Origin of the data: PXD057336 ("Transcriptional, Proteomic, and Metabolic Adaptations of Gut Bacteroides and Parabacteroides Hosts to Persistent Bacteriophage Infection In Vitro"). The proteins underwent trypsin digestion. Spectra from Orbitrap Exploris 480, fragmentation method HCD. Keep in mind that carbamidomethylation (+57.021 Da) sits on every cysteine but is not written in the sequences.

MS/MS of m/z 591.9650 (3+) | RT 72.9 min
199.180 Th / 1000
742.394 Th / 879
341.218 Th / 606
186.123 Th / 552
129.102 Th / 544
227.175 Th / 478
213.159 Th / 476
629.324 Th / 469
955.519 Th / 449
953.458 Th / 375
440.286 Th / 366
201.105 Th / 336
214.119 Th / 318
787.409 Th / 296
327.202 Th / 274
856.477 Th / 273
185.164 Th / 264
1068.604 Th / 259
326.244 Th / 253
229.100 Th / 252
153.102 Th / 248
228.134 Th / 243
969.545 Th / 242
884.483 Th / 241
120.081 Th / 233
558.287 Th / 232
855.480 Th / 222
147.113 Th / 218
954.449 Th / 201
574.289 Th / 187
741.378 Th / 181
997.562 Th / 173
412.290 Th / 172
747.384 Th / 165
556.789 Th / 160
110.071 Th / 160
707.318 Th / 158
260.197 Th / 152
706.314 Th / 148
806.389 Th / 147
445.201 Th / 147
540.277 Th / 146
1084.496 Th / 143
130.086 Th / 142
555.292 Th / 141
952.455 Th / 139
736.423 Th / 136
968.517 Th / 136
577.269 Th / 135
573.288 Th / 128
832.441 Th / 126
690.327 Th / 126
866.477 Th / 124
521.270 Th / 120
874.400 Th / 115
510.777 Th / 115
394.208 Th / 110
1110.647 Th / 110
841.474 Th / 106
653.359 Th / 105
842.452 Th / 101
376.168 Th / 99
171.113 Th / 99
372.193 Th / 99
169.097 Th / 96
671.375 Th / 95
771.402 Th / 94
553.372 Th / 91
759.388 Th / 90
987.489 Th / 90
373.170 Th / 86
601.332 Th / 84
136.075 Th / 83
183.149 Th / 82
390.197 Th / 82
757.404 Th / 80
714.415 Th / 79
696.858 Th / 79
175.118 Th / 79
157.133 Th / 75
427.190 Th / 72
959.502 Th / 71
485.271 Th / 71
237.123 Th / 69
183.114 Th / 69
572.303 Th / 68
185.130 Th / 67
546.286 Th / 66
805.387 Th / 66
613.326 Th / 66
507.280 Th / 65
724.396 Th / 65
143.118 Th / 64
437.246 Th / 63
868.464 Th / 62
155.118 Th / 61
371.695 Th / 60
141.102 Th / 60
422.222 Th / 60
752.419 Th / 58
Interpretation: RPAYDSPSLPITWDR
Probability: 0.80
Close rivals: anything else (0.20)
Identified fragments:
m/z 787.409: y6
m/z 577.269: y4
m/z 690.327: b6
m/z 874.400: b8
m/z 394.208: y6^2
m/z 987.489: b9
m/z 136.075: immonium Y
m/z 175.118: y1